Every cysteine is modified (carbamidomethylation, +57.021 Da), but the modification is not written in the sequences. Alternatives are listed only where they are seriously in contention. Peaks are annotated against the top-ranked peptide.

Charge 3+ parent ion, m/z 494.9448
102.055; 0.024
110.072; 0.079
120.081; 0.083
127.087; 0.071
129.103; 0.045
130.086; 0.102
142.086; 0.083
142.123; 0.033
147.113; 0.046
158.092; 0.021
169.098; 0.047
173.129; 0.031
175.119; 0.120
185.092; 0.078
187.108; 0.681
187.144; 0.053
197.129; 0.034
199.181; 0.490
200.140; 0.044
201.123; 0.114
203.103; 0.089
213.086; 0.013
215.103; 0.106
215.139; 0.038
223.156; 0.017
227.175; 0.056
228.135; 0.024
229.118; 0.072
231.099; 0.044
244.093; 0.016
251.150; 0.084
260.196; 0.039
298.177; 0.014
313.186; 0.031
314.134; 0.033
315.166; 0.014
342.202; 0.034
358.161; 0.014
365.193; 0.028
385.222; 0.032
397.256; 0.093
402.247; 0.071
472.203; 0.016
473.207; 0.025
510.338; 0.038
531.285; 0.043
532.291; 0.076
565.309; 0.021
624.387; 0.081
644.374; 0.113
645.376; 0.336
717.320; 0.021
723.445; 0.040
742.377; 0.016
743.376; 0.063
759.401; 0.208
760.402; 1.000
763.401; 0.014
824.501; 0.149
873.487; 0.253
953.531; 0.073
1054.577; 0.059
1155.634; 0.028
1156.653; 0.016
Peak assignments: 147.11 y1+ | 260.20 y2+ | 397.26 y3+ | 510.34 y4+ | 624.39 y5+ | 723.45 y6+ | 824.50 y7+ | 953.53 y8+ | 1054.58 y9+ | 1155.63 y10+ | 215.10 b2+ | 129.10 y1-H2O+ | 130.09 y1-NH3+ | 187.11 a2+ | 315.17 int. TVN | 365.19 int. NLH | 102.06 immonium E | 110.07 immonium H
Sequences that fit:
#1 DVITTETVNLHLK | 99%
PTMs: none; Chemical formula: C65H111N17O22; Theoretical neutral mass: 1481.8090 Da; Cleavages seen: 11 of 12; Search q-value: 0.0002; From protein: PTS system transporter subunit IIA (TPE_0440, S6A2S9); Observed mass: 1481.813 Da; Residues whose order the peaks leave open: D1-V2

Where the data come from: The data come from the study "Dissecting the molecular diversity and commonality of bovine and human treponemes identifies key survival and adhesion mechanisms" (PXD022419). Conditions of this sample: organism: Treponema pedis; material: cell pellet. The protein sample was treated with trypsin for digestion. Acquisition was done on Q Exactive.